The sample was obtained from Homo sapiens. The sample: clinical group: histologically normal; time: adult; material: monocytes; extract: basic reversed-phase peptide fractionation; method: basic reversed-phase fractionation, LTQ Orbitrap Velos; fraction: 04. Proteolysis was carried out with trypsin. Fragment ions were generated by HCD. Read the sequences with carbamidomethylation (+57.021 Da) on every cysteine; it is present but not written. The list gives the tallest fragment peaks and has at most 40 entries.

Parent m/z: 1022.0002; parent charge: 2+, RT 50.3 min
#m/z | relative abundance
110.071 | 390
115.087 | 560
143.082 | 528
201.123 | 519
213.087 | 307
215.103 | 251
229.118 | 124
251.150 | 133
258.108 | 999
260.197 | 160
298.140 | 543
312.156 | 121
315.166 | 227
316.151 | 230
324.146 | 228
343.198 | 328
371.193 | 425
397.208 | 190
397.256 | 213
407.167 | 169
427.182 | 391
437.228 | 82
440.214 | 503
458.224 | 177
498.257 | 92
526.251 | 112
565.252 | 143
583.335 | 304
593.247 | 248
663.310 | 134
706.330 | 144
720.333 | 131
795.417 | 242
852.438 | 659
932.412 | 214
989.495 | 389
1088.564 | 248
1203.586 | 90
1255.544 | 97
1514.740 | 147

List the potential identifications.
[Carbamyl]-VDISAPDVDVHGPDWHLK
Estimated confidence: secure, 99%
Other possibilities: none in contention

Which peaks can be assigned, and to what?
- Imm-H, 110.07
- a1, 115.09
- b1, 143.08
- int IS, 201.12
- int PD, 213.09
- int DV, 215.10
- int DI, 229.12
- int HL, 251.15
- b2, 258.11
- y2, 260.20
- int DIS-H2O, 298.14
- int PDV, 312.16
- int DIS, 316.15
- int WH, 324.15
- a3, 343.20
- b3, 371.19
- y3, 397.26
- int HGPD, 407.17
- int PDVD, 427.18
- int WHL, 437.23
- b4-H2O, 440.21
- b4, 458.22
- int PDVDV, 526.25
- y4, 583.34
- int PDVDVH, 663.31
- y6, 795.42
- y7, 852.44
- y8, 989.50
- y9, 1088.56
- y10, 1203.59
- y13, 1514.74